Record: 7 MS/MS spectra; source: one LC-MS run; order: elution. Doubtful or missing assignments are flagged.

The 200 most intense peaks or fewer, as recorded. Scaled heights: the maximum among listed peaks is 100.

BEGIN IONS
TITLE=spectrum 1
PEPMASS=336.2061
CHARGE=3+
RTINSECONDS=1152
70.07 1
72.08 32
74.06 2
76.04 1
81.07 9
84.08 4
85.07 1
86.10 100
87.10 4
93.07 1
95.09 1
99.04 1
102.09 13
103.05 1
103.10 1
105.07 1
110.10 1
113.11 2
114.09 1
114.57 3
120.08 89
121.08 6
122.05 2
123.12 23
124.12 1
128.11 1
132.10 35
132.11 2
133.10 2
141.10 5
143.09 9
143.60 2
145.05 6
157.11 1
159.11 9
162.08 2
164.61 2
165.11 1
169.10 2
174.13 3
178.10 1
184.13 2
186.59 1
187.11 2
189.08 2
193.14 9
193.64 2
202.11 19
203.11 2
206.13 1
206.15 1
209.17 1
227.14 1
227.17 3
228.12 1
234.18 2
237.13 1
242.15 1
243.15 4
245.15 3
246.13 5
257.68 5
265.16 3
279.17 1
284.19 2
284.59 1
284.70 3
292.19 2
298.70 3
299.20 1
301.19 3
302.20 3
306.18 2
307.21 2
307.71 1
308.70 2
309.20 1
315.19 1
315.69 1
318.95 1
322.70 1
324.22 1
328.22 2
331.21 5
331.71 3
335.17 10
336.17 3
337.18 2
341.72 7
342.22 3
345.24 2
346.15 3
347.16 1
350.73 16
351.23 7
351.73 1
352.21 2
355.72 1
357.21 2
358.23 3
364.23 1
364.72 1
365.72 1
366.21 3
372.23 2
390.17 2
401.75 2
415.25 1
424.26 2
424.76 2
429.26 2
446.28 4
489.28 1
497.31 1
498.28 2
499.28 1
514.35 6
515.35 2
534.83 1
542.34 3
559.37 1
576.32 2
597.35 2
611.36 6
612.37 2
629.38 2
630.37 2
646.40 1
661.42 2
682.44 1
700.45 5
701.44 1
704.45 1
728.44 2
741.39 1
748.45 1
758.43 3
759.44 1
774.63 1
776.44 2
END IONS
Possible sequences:
1) RSKGLSVFL | 98%
Fragment ions:
V immonium	72.08
K-NH3 immonium	84.08
L/I immonium	86.10
L/I immonium+i	87.10
y1-H2O	114.09
F immonium	120.08
F immonium+i	121.08
y1	132.10
y1+i	133.10
internal SV-CO	159.11
internal SV-H2O	169.10
internal SV	187.11
b4-H2O^2	206.13
y2	279.17
b6-H2O^2	306.18
b6^2	315.19
b7-H2O^2	355.72
b7^2	364.72
b3	372.23
b4	429.26
a5	514.35
a5+i	515.35
b5	542.34
b6-H2O	611.36
b6-H2O+i	612.37
b6	629.38
a7	700.45
b7	728.44

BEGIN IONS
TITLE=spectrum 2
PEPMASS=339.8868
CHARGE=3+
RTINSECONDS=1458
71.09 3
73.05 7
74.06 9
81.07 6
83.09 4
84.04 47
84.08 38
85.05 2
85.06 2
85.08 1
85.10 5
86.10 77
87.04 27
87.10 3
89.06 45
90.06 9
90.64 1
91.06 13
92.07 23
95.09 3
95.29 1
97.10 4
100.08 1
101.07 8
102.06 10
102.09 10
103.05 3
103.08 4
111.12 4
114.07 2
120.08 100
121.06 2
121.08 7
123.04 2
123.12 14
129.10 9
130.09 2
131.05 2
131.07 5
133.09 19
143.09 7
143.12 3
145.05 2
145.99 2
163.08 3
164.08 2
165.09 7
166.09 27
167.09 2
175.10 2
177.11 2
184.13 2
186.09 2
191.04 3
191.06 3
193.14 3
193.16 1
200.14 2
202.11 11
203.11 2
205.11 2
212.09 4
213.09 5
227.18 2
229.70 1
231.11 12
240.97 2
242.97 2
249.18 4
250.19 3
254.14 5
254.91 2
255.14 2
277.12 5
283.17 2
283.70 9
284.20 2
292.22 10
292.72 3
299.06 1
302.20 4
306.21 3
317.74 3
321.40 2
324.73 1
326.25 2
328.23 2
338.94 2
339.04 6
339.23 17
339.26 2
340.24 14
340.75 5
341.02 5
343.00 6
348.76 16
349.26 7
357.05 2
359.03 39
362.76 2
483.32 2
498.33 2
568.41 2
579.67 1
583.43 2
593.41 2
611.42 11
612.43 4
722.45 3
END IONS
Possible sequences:
1) KAKIGLIQF | 98%
Fragment ions:
Q-NH3 immonium	84.04
K-NH3 immonium	84.08
Q-NH3 immonium+i	85.05
K-NH3 immonium+i	85.08
L/I immonium	86.10
L/I immonium+i	87.10
Q immonium	101.07
F immonium	120.08
F immonium+i	121.08
y1	166.09
y1+i	167.09
b2	200.14
y2-NH3	277.12
b6^2	306.21
b3	328.23
b7^2	362.76
b5	498.33
a6	583.43
b6-H2O	593.41
b6	611.42
b6+i	612.43

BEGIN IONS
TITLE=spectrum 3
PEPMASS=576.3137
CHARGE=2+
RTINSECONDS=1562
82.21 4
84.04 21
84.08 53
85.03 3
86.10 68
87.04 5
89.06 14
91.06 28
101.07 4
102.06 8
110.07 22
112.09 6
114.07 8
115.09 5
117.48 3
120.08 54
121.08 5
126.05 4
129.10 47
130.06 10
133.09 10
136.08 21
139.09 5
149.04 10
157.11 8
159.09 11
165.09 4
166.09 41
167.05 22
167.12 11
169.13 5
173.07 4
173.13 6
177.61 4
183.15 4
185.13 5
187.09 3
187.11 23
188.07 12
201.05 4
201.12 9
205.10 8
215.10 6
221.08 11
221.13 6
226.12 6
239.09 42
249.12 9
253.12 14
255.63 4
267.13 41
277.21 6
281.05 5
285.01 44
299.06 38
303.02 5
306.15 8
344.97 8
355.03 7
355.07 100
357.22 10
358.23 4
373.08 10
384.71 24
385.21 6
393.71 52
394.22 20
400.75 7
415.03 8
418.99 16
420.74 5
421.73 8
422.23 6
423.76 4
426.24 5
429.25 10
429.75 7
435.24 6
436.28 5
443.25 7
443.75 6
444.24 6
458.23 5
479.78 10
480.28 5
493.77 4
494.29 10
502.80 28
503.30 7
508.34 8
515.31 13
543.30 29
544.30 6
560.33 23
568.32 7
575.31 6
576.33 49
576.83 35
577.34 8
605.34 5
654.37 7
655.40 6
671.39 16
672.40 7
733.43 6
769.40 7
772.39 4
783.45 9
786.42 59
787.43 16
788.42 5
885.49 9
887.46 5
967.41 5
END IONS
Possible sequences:
1) RSLWKDVTF | 99%
Fragment ions:
K-NH3 immonium	84.08
L/I immonium	86.10
R-NH3 immonium	112.09
F immonium	120.08
F immonium+i	121.08
W immonium	159.09
y1	166.09
y2-H2O	249.12
y2	267.13
b3	357.22
b3+i	358.23
b6-H2O^2	384.71
b6-H2O^2+i	385.21
b6^2	393.71
b6^2+i	394.22
b7^2	443.25
b7^2+i	443.75
internal KDVT	444.24
b8^2	493.77
a4	515.31
b4	543.30
b4+i	544.30
b5-NH3	654.37
b5	671.39
b5+i	672.40
b6	786.42
b6+i	787.43
b6+2i	788.42
b7	885.49

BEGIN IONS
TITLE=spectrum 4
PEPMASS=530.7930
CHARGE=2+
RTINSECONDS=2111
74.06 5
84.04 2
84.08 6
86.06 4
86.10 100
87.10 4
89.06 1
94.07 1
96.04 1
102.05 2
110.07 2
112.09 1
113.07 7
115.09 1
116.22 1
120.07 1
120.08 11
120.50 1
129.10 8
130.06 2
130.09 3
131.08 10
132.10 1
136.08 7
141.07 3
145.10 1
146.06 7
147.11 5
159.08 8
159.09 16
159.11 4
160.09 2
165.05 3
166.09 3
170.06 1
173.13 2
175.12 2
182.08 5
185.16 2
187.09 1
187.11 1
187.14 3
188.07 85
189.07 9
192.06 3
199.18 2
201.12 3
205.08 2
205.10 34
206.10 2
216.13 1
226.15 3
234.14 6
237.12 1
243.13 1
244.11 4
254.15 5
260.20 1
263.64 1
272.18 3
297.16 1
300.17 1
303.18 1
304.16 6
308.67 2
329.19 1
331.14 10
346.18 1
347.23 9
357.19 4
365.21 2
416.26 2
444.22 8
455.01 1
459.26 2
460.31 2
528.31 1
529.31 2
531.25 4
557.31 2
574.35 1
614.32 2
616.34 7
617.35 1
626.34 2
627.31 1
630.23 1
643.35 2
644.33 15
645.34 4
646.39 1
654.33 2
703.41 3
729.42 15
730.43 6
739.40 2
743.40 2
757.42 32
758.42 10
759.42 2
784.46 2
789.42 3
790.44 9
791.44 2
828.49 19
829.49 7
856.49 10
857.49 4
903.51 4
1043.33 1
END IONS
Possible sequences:
1) GTRESILVW | 45%
2) TARDSILVW | 40%
Fragment ions under the best match:
T immonium	74.06
E-H2O immonium	84.04
L/I immonium	86.10
L/I immonium+i	87.10
E immonium	102.05
R-NH3 immonium	112.09
a2	131.08
b2-H2O	141.07
b2	159.08
W immonium	159.09
W immonium+i	160.09
internal SI-CO	173.13
y1-H2O	187.09
internal SI	201.12
y1	205.10
y1+i	206.10
y2	304.16
b4	444.22
a6	616.34
a6+i	617.35
b6-NH3	627.31
b6	644.33
b6+i	645.34
a7	729.42
a7+i	730.43
b7-H2O	739.40
b7	757.42
b7+i	758.42
b7+2i	759.42
a8	828.49
a8+i	829.49
b8	856.49
b8+i	857.49

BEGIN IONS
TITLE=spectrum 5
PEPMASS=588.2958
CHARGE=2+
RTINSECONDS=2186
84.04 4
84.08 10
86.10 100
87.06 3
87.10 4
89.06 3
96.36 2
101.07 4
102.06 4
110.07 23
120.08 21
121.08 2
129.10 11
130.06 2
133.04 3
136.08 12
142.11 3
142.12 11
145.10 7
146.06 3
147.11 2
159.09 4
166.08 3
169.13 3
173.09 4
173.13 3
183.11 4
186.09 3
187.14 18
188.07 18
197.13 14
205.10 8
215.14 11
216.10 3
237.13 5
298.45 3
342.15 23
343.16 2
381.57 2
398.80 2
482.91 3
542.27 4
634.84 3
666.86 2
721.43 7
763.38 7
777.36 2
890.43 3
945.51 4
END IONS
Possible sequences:
1) ITANSFTVHW | 99%
Fragment ions:
L/I immonium	86.10
N immonium	87.06
L/I immonium+i	87.10
H immonium	110.07
F immonium	120.08
F immonium+i	121.08
internal TA-CO	145.10
W immonium	159.09
internal TA	173.09
internal AN	186.09
a2	187.14
b2-H2O	197.13
y1	205.10
b2	215.14
internal VH	237.13
y2	342.15
y2+i	343.16
y4	542.27

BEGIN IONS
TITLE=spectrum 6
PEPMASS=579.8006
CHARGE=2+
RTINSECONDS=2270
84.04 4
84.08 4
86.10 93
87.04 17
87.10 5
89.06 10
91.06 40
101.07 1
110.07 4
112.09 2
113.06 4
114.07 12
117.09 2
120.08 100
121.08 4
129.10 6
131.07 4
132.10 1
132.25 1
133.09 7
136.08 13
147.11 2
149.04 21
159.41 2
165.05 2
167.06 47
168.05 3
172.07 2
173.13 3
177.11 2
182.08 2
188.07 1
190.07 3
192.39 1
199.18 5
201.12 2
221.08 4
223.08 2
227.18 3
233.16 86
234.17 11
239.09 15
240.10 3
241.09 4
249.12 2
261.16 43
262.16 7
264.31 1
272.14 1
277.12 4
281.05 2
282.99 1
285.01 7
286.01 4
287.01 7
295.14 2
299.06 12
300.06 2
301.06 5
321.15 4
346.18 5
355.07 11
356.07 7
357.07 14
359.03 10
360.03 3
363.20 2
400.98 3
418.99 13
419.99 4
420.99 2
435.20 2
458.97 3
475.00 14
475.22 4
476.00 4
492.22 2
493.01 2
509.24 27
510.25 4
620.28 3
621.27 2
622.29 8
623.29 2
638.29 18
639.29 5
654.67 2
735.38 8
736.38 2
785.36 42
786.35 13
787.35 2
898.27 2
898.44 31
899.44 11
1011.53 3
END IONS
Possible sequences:
1) FLIFEGNRY | 99%
Fragment ions:
E-H2O immonium	84.04
L/I immonium	86.10
L/I immonium+i	87.10
R-NH3 immonium	112.09
F immonium	120.08
F immonium+i	121.08
Y immonium	136.08
internal GN	172.07
y1	182.08
internal LI-CO	199.18
internal LI	227.18
a2	233.16
a2+i	234.17
internal FE-CO	249.12
b2	261.16
b2+i	262.16
internal FE	277.12
y2-NH3	321.15
y3-NH3	435.20
y4-NH3	492.22
y4	509.24
y4+i	510.25
y5-H2O	620.28
y5-NH3	621.27
y5	638.29
y5+i	639.29
y6	785.36
y6+i	786.35
y6+2i	787.35
y7	898.44
y7+i	899.44
y8	1011.53

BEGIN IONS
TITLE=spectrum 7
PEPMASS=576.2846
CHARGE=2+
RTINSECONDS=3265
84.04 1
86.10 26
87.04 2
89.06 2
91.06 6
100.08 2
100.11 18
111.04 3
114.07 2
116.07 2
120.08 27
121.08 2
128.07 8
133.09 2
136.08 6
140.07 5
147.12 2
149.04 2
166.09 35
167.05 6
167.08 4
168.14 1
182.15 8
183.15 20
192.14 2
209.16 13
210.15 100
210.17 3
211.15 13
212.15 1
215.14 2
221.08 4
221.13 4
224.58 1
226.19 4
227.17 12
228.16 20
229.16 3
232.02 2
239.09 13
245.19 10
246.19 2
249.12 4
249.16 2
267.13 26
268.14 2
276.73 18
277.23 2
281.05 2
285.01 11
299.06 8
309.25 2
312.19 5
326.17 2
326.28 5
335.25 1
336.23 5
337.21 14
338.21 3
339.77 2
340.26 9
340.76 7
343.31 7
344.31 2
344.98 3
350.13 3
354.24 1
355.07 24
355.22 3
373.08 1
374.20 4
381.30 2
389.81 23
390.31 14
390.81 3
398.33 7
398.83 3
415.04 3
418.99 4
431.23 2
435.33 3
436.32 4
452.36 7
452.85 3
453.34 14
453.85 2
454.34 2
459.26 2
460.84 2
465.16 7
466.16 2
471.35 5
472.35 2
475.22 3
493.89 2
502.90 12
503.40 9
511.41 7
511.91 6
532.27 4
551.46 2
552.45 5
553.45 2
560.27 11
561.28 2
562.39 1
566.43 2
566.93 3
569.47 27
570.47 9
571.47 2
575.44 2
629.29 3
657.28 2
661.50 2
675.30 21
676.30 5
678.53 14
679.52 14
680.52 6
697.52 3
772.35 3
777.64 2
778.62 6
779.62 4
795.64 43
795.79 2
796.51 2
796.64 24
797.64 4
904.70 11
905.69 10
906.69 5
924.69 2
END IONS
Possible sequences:
1) PLYGEDPITF | 99%
Fragment ions:
E-H2O immonium	84.04
L/I immonium	86.10
F immonium	120.08
F immonium+i	121.08
Y immonium	136.08
y1	166.09
a2	183.15
b2	211.15
b2+i	212.15
y2-H2O	249.12
y2	267.13
y2+i	268.14
internal PIT	312.19
internal DPI	326.17
internal YGE	350.13
b3	374.20
b4	431.23
y4-H2O	459.26
internal YGED	465.16
b5	560.27
b5+i	561.28
b6-H2O	657.28
b6	675.30
b6+i	676.30
b7	772.35

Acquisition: The sample derives from Homo sapiens. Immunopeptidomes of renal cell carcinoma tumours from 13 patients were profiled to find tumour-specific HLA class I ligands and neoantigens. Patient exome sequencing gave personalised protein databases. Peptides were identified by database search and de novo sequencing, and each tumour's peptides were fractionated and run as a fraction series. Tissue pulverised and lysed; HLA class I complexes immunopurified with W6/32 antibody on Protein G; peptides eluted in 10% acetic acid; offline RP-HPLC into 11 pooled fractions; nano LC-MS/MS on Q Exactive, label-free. The sample: material: kidney tumour tissue; clinical group: renal cell carcinoma; extract: HLA class I immunopeptides (W6/32 immunoprecipitation); fraction: 6. The peptides under study were measured in the absence of a protease digestion step. Note that the instrument was Q Exactive HF.